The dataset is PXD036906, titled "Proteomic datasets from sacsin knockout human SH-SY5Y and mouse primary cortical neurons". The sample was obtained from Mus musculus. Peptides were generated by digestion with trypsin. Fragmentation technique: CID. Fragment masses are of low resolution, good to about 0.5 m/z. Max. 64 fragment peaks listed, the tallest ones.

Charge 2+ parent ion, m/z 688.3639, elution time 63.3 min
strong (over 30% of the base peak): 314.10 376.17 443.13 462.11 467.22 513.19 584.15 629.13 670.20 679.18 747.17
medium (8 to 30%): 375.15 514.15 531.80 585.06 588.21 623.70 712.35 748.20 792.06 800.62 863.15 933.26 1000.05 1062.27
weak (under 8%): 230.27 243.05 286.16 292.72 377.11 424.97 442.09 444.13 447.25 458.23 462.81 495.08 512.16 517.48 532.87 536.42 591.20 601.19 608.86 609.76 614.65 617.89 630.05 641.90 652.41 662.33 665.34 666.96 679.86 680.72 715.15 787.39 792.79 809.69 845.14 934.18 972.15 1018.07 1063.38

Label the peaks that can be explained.
- y1, 376.17
- y2, 513.19
- y3, 584.15
- y4, 747.17
- y5, 933.26
- y5^2+, 467.22
- y6, 1062.27
- y6^2+, 531.80
- y7^2+, 588.21
- y8^2+, 623.70
- b3, 314.10
- b4, 443.13
- b5, 629.13
- b6, 792.06
- b7, 863.15
- b8, 1000.05
- y2-18, 495.08
- b4-18, 424.97
- b7-18, 845.14
- p-18^2+, 679.18
- y1 iso1, 377.11
- b4 iso1, 444.13
- y2 iso1, 514.15
- y3 iso1, 585.06
- b5 iso1, 630.05
- y4 iso1, 748.20
- y5 iso1, 934.18
- y6 iso1, 1063.38

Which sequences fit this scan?
(+42.01)-SALEWYAHK(+229.16)
Estimated confidence: 0.99

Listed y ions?
y1, y2, y3, y4, y5, y6, y7 and y8.

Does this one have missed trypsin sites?
None present.

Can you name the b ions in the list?
b3, b4, b5, b6, b7 and b8.